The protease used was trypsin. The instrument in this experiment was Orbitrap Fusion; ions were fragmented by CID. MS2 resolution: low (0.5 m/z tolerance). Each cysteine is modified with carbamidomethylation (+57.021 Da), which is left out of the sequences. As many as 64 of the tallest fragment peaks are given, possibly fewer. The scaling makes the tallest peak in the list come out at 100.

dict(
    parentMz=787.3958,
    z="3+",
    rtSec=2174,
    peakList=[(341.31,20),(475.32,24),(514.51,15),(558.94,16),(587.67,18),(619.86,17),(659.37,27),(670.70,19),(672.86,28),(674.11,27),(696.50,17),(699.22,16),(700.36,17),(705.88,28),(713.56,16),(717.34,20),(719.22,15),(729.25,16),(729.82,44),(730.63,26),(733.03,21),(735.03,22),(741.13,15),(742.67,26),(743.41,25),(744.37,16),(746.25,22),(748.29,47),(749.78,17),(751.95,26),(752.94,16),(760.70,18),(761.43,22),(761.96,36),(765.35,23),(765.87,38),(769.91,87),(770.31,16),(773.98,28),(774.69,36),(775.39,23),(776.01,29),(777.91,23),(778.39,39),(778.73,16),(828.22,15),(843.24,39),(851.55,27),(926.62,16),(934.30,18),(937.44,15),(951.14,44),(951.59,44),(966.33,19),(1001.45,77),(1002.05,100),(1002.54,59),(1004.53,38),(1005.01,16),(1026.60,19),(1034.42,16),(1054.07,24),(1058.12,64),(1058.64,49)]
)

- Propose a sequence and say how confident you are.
  1. NMLTAQGREDQNQNTAISIQK, firm

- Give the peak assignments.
  y4 475.32; y10^2+ or b10^2+ 558.94; y6 or b6 659.37; b15^2+ or y15^2+ 851.55; y17^2+ 951.14; b9 or y18^2+ 1001.45; y19^2+ 1058.12

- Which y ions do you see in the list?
  y4, y17 and y19.

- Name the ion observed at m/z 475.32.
  The ion at m/z 475.32 is y4, corresponding to the last 4 residues (SIQK), charge 1+.